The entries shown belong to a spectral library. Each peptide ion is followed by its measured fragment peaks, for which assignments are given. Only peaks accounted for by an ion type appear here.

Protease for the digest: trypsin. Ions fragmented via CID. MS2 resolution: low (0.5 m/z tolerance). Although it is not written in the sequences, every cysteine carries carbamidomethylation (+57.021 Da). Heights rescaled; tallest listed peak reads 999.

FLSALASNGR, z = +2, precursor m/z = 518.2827
232.10   42 y2
233.24   126 a2
261.17   101 b2
346.12   61 y3
401.19   124 b4-H2O
419.31   94 b4
420.24   23 b4 13C
433.11   237 y4
434.20   57 y4 13C
487.16   81 y5-NH3
504.20   391 y5
505.25   62 y5 13C
509.05   999 precursor-H2O++
532.34   92 b5
585.27   73 b6-H2O
603.24   124 b6
617.30   165 y6
618.44   35 y6 13C
672.34   55 b7-H2O
688.33   37 y7
775.41   665 y8
776.31   139 y8 13C
Confidence: near certain, 99%